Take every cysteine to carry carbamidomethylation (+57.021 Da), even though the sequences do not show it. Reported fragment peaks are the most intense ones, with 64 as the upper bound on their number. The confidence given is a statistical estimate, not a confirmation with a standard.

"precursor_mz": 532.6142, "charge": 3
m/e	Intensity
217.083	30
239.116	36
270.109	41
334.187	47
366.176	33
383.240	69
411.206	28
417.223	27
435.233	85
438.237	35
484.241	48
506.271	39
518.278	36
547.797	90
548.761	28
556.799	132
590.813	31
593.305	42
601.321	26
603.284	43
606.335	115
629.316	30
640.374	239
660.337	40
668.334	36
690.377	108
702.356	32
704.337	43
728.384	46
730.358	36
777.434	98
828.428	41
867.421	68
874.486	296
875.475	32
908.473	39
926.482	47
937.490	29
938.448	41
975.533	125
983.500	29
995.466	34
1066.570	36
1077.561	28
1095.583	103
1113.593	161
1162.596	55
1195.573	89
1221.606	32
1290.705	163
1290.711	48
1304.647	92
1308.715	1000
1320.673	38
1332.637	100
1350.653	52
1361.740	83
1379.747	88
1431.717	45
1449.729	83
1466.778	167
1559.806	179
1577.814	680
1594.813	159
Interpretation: ESAPVHTPHGTVHVK
Reliability: 99%
Formula: C70H110N22O21; Calculated mass: 1594.8216 Da; Explained intensity: 62%; Bonds covered: 12 of 14; Source protein: Pyridinium-3,5-bisthiocarboxylic acid mononucleotide nickel insertion protein (larC, B2ULM9); Observed mass: 1594.821 Da; Order not shown by the fragments: G10-V12
Peak annotations: 1308.72 (y12) | 874.49 (y8) | 640.37 (y6) | 1466.78 (y14) | 1290.71 (y12-H2O) | 556.80 (y10++) | 975.53 (y9) | 606.34 (y11++) | 690.38 (y13++) | 1095.58 (y10-NH3) | 1332.64 (b13-H2O) | 777.43 (y7) | 547.80 (y10-H2O++) | 1195.57 (b12-H2O) | 1379.75 (y13) | 435.23 (internal-PVHT) | 1449.73 (b14) | 1361.74 (y13-H2O) | 383.24 (y3) | 1350.65 (b13) | 484.24 (b5) | 334.19 (internal-PVH) | 1431.72 (b14-H2O) | 603.28 (b6-H2O) | 704.34 (b7-H2O) | 270.11 (b3-H2O) | 938.45 (b9-H2O) | 995.47 (b10-H2O) | 217.08 (b2) | 629.32 (internal-PHGTVH) | 548.76 (b11-H2O++)

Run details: This one is from Akkermansia muciniphila ATCC BAA-835. Experimental condition: strain: ATCC BAA-835; treatment: monoculture; medium: BHI base medium; material: cell pellet; time: 24 h. The peptides result from digestion with trypsin. Measured on timsTOF Pro.